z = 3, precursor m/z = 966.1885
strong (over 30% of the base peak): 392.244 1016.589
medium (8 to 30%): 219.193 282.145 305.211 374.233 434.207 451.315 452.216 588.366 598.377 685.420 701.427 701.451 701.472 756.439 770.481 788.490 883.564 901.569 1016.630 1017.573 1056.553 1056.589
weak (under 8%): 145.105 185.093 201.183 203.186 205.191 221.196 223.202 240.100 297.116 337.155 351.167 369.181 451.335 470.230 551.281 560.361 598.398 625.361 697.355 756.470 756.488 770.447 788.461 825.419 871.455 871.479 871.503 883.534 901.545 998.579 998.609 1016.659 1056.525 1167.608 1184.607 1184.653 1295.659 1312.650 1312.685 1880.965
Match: (+304.21)-SPVISIDPPSSTVQQGQDASFK(+304.21)
Reliability: 99%
PTMs: an iTRAQ 8-plex tag on the N-terminus and an iTRAQ 8-plex tag on K22
Elemental formula: C113[13C]14H206N32[15N]2O42
Precursor mass error: -0.1 ppm
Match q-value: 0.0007
From protein: Heparan sulfate proteoglycan 2 (HSPG2, A0ABI8AJX6)
Taxon: Felis catus
Assigned peaks: 1016.59 [b7]; 392.24 [b1]; 588.37 [b3]; 701.45 [b4]; 1056.55 [y7]; 451.32 [y1]; 685.42 [y3]; 788.49 [b5]; 598.38 [y2]; 770.48 [b5-H2O]; 282.15 [internal PPS]; 305.21 [intact tag]; 901.57 [b6]; 883.56 [b6-H2O]; 871.48 [y5]; 756.47 [y4]; 1295.66 [y9-NH3]; 1167.61 [y8-NH3]; 1312.69 [y9]; 998.58 [b7-H2O]; 1880.97 [y15]; 560.36 [a3]; 185.09 [internal PS]; 1184.61 [y8]

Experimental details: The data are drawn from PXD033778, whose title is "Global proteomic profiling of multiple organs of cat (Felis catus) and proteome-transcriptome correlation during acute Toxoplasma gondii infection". The sample under study is from Felis catus. Sample details: time: 7 days post-infection. The digest was prepared with trypsin. Note that the instrument was TripleTOF 5600.